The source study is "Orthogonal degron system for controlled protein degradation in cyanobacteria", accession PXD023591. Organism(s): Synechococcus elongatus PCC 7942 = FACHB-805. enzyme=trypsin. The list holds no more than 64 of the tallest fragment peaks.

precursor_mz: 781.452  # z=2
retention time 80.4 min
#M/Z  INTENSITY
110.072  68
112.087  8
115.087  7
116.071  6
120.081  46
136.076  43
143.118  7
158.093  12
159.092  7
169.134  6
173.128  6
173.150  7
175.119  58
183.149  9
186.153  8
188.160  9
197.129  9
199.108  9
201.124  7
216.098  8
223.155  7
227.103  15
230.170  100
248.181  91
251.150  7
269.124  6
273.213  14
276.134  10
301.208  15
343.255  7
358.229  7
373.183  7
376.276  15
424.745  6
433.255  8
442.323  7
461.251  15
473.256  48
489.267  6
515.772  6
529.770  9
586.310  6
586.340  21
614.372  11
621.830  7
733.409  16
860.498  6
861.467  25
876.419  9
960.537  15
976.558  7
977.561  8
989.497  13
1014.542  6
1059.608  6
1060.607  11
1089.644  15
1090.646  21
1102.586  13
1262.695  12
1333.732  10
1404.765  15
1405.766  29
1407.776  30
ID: (tmt)-AGDIFQVVLSQR - 0.99
PTMs: a TMT 6/10/11-plex tag on the N-terminus; Molecular formula: C67[13C]4H117N18[15N]O20; Calculated monoisotopic mass: 1560.8827 Da; Intensity explained: 41%; Backbone bonds with an ion: 9 of 11; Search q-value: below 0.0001; Precursor neutral mass: 1560.889 Da; Residues the ladder does not order: L9-Q11
Interpreted peaks:
- y1 +R, 175.119
- y8, 976.558
- y9 +I, 1089.644
- b1 +(tmt)-A, 301.208
- b2 +G, 358.229
- b3 +D, 473.256
- b4 +I, 586.340
- b5 +F, 733.409
- b6 +Q, 861.467
- b7 +V, 960.537
- b8 +V, 1059.608
- y1-NH3, 158.093
- y3-NH3, 373.183
- a1, 273.213
- imm. R-NH3, 112.087
- imm. F, 120.081
- cleaved tag, 230.170
- y8 iso1, 977.561